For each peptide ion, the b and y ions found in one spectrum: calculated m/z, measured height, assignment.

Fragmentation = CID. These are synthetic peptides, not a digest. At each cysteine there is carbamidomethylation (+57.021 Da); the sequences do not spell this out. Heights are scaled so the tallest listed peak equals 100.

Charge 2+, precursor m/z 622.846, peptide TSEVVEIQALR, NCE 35
175.12,2 <y1>
189.09,3 <b2>
288.20,21 <y2>
318.13,17 <b3>
359.24,35 <y3>
365.22,1 <y6^2+>
414.75,1 <y7^2+>
417.20,38 <b4>
464.28,1 <y8^2+>
487.30,52 <y4>
516.27,34 <b5>
528.81,16 <y9^2+>
572.32,1 <y10^2+>
600.38,41 <y5>
645.31,16 <b6>
729.43,89 <y6>
758.39,27 <b7>
828.49,100 <y7>
886.45,20 <b8>
927.56,26 <y8>
957.49,21 <b9>
1056.60,12 <y9>
1070.57,20 <b10>
1143.64,1 <y10>

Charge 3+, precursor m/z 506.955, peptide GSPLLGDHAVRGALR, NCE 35
145.06,1 <b2>
175.12,1 <y1>
180.12,1 <y3^2+>
242.11,2 <b3>
286.68,1 <y5^2+>
336.22,1 <y6^2+>
355.20,7 <b4>
359.24,1 <y3>
371.74,2 <y7^2+>
389.20,2 <b8^2+>
416.26,1 <y4>
424.72,1 <b9^2+>
440.27,18 <y8^2+>
468.28,15 <b5>
497.78,13 <y9^2+>
525.30,1 <b6>
526.29,100 <y10^2+>
552.30,1 <b11^2+>
582.83,66 <y11^2+>
639.38,21 <y12^2+>
640.33,2 <b7>
671.43,1 <y6>
672.87,1 <b14^2+>
687.90,52 <y13^2+>
731.42,1 <y14^2+>
742.47,1 <y7>
777.39,1 <b8>
848.43,1 <b9>
879.53,1 <y8>
947.49,1 <b10>

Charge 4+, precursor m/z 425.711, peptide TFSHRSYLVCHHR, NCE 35
156.59,1 <y2^2+>
175.12,2 <y1>
210.44,1 <b5^3+>
225.12,1 <y3^2+>
236.78,1 <y5^3+>
237.11,1 <b4^2+>
249.12,4 <b2>
293.81,1 <b7^3+>
305.14,1 <y4^2+>
312.18,2 <y2>
315.16,1 <b5^2+>
331.50,1 <b8^3+>
336.16,1 <b3>
354.67,1 <y5^2+>
357.84,1 <y8^3+>
364.53,3 <b9^3+>
409.88,5 <y9^3+>
411.21,2 <y6^2+>
417.87,1 <b10^3+>
440.21,1 <b7^2+>
449.24,2 <y3>
455.56,8 <y10^3+>
463.56,1 <b11^3+>
473.21,1 <b4>
484.57,100 <y11^3+>
492.75,1 <y7^2+>
496.75,1 <b8^2+>
509.24,3 <b12^3+>
533.60,13 <y12^3+>
536.26,2 <y8^2+>
546.29,6 <b9^2+>
609.27,1 <y4>
614.31,1 <y9^2+>
626.30,1 <b10^2+>
629.32,1 <b5>
682.84,1 <y10^2+>
694.83,1 <b11^2+>
708.34,1 <y5>
716.35,1 <b6>
821.42,1 <y6>
992.49,1 <b8>
1091.56,1 <b9>
1251.59,1 <b10>

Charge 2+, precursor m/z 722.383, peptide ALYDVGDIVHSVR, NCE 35
274.19,2 <y2>
348.19,2 <b3>
361.22,19 <y3>
413.23,1 <y7^2+>
441.74,3 <y8^2+>
463.22,15 <b4>
491.28,20 <y9^2+>
498.28,38 <y4>
542.28,1 <b10^2+>
548.79,14 <y10^2+>
562.29,10 <b5>
597.35,33 <y5>
619.31,3 <b6>
630.32,48 <y11^2+>
635.33,1 <b12^2+>
686.86,7 <y12^2+>
710.43,23 <y6>
734.34,4 <b7>
825.46,15 <y7>
847.42,10 <b8>
882.48,100 <y8>
946.49,8 <b9>
981.55,28 <y9>
1083.55,24 <b10>
1096.57,18 <y10>
1170.58,3 <b11>
1259.64,9 <y11>
1269.65,5 <b12>

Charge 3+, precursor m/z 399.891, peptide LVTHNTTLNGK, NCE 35
147.11,1 <y1>
204.13,2 <y2>
213.16,27 <b2>
216.13,1 <y4^2+>
226.14,1 <b4^2+>
266.66,2 <y5^2+>
283.16,3 <b5^2+>
314.21,1 <b3>
317.18,1 <y6^2+>
318.18,6 <y3>
333.68,1 <b6^2+>
374.20,2 <y7^2+>
384.21,4 <b7^2+>
431.26,14 <y4>
440.75,1 <b8^2+>
451.27,1 <b4>
493.26,100 <y9^2+>
497.77,1 <b9^2+>
526.28,7 <b10^2+>
532.31,9 <y5>
542.79,23 <y10^2+>
565.31,1 <b5>
633.36,5 <y6>
666.36,1 <b6>
747.40,3 <y7>
767.40,1 <b7>
884.46,1 <y8>

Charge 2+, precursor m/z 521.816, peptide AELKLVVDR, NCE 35
175.12,11 <y1>
201.09,11 <b2>
278.18,1 <b5^2+>
290.15,3 <y2>
301.19,1 <y5^2+>
314.17,6 <b3>
365.23,14 <y6^2+>
377.25,1 <b7^2+>
389.21,16 <y3>
421.78,96 <y7^2+>
434.76,1 <b8^2+>
442.27,4 <b4>
486.30,3 <y8^2+>
488.28,50 <y4>
555.35,15 <b5>
601.37,100 <y5>
654.42,8 <b6>
729.46,26 <y6>
753.49,3 <b7>
842.55,12 <y7>
868.51,11 <b8>
971.59,1 <y8>

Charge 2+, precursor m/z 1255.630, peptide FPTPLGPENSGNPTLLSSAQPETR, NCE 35
443.23,1 <b4>
502.26,44 <y4>
556.31,4 <b5>
613.33,4 <b6>
630.32,10 <y5>
650.35,1 <y12^2+>
701.36,10 <y6>
710.39,1 <b7>
735.88,1 <y14^2+>
779.40,1 <y15^2+>
788.39,29 <y7>
836.42,1 <y16^2+>
839.43,7 <b8>
875.42,77 <y8>
900.94,1 <y17^2+>
949.47,17 <y18^2+>
953.47,6 <b9>
988.51,53 <y9>
1034.52,5 <y20^2+>
1040.50,2 <b10>
1097.53,2 <b11>
1101.59,15 <y10>
1133.57,35 <y22^2+>
1202.64,6 <y11>
1211.57,36 <b12>
1299.69,100 <y12>
1308.62,1 <b13>
1409.67,3 <b14>
1413.73,10 <y13>
1470.75,26 <y14>
1522.75,10 <b15>
1557.79,20 <y15>
1635.84,21 <b16>
1671.83,22 <y16>
1722.87,4 <b17>
1800.87,2 <y17>
1809.90,2 <b18>
1880.94,7 <b19>
1897.93,22 <y18>
1954.95,30 <y19>

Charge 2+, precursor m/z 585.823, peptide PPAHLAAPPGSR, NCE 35
175.12,4 <y1>
195.11,6 <b2>
262.15,1 <y2>
266.15,9 <b3>
294.17,1 <b6^2+>
319.17,2 <y3>
328.18,1 <y7^2+>
378.21,3 <b8^2+>
403.21,28 <b4>
416.23,11 <y4>
453.25,30 <y9^2+>
455.25,4 <b10^2+>
513.28,83 <y5>
516.29,38 <b5>
537.30,56 <y11^2+>
584.32,1 <y6>
587.33,1 <b6>
655.35,100 <y7>
658.37,50 <b7>
755.42,5 <b8>
768.44,54 <y8>
852.47,1 <b9>
905.50,22 <y9>
909.49,3 <b10>
976.53,14 <y10>
996.53,6 <b11>
1073.59,6 <y11>

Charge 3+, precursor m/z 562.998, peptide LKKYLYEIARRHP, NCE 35
205.12,1 <y3^2+>
242.19,4 <b2>
253.13,1 <y2>
267.18,1 <b4^2+>
283.17,1 <y4^2+>
318.69,1 <y5^2+>
370.28,1 <b3>
375.23,3 <y6^2+>
405.25,1 <b6^2+>
409.23,1 <y3>
439.75,1 <y7^2+>
469.77,1 <b7^2+>
521.28,3 <y8^2+>
526.31,3 <b8^2+>
533.34,2 <b4>
565.33,1 <y4>
577.83,6 <y9^2+>
636.37,1 <y5>
639.88,1 <b10^2+>
646.43,1 <b5>
659.36,35 <y10^2+>
717.93,2 <b11^2+>
723.40,100 <y11^2+>
749.45,1 <y6>
786.46,3 <b12^2+>
787.45,6 <y12^2+>
809.49,1 <b6>
878.50,1 <y7>
938.53,1 <b7>
1041.56,1 <y8>
1051.62,1 <b8>

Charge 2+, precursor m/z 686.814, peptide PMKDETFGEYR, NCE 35
229.10,7 <b2>
301.14,2 <b5^2+>
336.16,1 <y5^2+>
338.18,38 <y2>
351.66,1 <b6^2+>
357.20,9 <b3>
425.19,1 <b7^2+>
451.21,1 <y7^2+>
467.22,2 <y3>
472.22,14 <b4>
518.23,1 <b9^2+>
524.25,21 <y4>
572.77,100 <y9^2+>
601.27,12 <b5>
638.29,41 <y10^2+>
671.31,17 <y5>
702.31,5 <b6>
772.36,28 <y6>
849.38,9 <b7>
901.41,44 <y7>
906.40,4 <b8>
1016.43,78 <y8>
1035.45,31 <b9>
1144.53,33 <y9>
1198.51,4 <b10>
1275.57,5 <y10>

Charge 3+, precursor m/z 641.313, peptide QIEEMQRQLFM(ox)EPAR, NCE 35
242.15,4 <b2>
246.16,1 <y2>
310.15,3 <y5^2+>
343.21,15 <y3>
371.19,3 <b3>
383.68,13 <y6^2+>
440.22,4 <y7^2+>
458.22,9 <b7^2+>
472.25,14 <y4>
500.24,4 <b4>
504.25,5 <y8^2+>
522.25,4 <b8^2+>
578.79,12 <b9^2+>
582.30,30 <y9^2+>
619.29,56 <y5>
631.28,4 <b5>
646.33,12 <y10^2+>
711.85,49 <y11^2+>
725.84,5 <b11^2+>
759.33,1 <b6>
766.36,64 <y6>
776.37,36 <y12^2+>
790.37,4 <b12^2+>
838.89,2 <b13^2+>
840.90,100 <y13^2+>
874.41,4 <b14^2+>
879.44,10 <y7>
897.44,4 <y14^2+>
915.44,2 <b7>
1007.50,5 <y8>
1043.49,1 <b8>
1156.58,1 <b9>

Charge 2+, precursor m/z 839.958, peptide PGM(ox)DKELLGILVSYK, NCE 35
302.12,7 <b3>
310.18,15 <y2>
390.24,4 <y7^2+>
394.19,1 <b7^2+>
397.21,65 <y3>
417.14,43 <b4>
450.73,4 <b8^2+>
479.24,11 <b9^2+>
496.28,41 <y4>
503.32,4 <y9^2+>
535.78,15 <b10^2+>
545.24,27 <b5>
592.32,35 <b11^2+>
609.36,86 <y5>
631.89,19 <y11^2+>
674.28,25 <b6>
685.37,17 <b13^2+>
689.40,27 <y12^2+>
722.44,31 <y6>
762.92,40 <y13^2+>
766.91,29 <b14^2+>
779.47,100 <y7>
787.37,56 <b7>
791.43,45 <y14^2+>
892.55,52 <y8>
900.45,45 <b8>
957.47,14 <b9>
1005.63,50 <y9>
1070.56,41 <b10>
1134.68,56 <y10>
1183.64,35 <b11>
1262.77,48 <y11>
1282.71,60 <b12>
1369.74,12 <b13>
1377.80,14 <y12>
1532.80,10 <b14>
1581.86,2 <y14>